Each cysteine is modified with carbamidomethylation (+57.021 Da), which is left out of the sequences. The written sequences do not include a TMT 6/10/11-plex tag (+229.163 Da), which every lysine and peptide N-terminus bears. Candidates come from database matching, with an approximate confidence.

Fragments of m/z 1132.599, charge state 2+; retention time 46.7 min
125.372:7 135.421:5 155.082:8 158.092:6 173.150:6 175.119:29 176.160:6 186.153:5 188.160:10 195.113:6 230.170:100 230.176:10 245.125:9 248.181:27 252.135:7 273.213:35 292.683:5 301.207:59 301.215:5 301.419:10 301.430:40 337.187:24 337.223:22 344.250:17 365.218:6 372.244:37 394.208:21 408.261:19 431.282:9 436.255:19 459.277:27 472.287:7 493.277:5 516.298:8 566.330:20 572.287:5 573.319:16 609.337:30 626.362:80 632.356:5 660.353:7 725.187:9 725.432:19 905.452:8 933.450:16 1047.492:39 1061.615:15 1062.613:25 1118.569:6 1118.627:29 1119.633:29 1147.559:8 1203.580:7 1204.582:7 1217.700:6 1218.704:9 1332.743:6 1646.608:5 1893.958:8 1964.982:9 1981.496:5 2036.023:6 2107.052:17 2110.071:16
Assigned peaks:
int GP 155.082
y1-NH3+ 158.092
y1+ 175.119
int PP 195.113
tag ion 230.170
y2-NH3+ 245.125
int GPP 252.135
a1+ 273.213
b1+ 301.207
int PPAA 337.187
a2+ 344.250
int PGPL 365.218
b2+ 372.244
a3+ 431.282
int PPAAV 436.255
b3+ 459.277
y4+ 472.287
int PAAVPG 493.277
b4+ 516.298
b5+ 573.319
y6-NH3+ 609.337
y6+ 626.362
a6+ 632.356
b6+ 660.353
y7+ 725.432
a9+ 905.452
b9+ 933.450
b10+ 1047.492
y11+ 1061.615
y12+ 1118.627
y12+ isotope 1119.633
b12+ 1203.580
b12+ isotope 1204.582
y13+ 1217.700
Top candidate: AASGGSSGENVGPPAAVPGPLSR
Match probability: 0.99
Mods: only the fixed ones
Explained intensity: 68%
Bond coverage: 14 of 22
Residues the ladder does not order: S7-E9, P13-A16, P18-G19, P20-S22

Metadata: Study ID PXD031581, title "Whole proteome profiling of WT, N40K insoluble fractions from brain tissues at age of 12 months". The analysed material came from Mus musculus. Recorded for this sample: run type: fraction series; material: hippocampus; time: 12 months of age; extract: RIPA-insoluble fraction (8 M urea, 2% SDS); tmt mix: wild type and N40K transgenic; fraction: 35. The enzyme used for digestion was trypsin. Setup: Q Exactive HF, HCD.